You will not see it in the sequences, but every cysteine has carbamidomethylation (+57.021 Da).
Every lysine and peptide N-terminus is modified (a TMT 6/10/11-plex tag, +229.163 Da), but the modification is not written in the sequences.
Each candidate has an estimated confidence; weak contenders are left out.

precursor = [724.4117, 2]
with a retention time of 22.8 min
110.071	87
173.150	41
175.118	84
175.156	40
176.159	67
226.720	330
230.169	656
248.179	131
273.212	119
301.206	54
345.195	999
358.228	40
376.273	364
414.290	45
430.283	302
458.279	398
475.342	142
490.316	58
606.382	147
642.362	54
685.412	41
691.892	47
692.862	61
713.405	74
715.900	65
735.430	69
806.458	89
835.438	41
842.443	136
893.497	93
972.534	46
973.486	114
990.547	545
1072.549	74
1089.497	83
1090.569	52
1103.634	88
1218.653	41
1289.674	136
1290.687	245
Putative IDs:
1) DIPSAEMVK | very high
Formula: C58[13C]8H112N12[15N]2O19S; Precursor mass error: -4.8 ppm; Share of listed intensity explained: 71%; Bond coverage: 8 of 8; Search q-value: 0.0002; Precursor neutral mass: 1446.809 Da
Ions assigned: tag ion = 230.169; b1+ = 345.195; y1+ = 376.273; a2+ = 430.283; b2+ = 458.279; y2+ = 475.342; y3+ = 606.382; b4+ = 642.362; a5+ = 685.412; b5+ = 713.405; parent-NH3++ = 715.900; y4+ = 735.430; y5+ = 806.458; b6+ = 842.443; y6+ = 893.497; y7-H2O+ = 972.534; b7+ = 973.486; y7+ = 990.547; b8+ = 1072.549; y8+ = 1103.634

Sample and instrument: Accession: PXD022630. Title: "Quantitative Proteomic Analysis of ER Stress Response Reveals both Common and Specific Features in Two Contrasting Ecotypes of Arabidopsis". Source organism: Arabidopsis thaliana. Proteins were digested with trypsin. Setup: Q Exactive, HCD.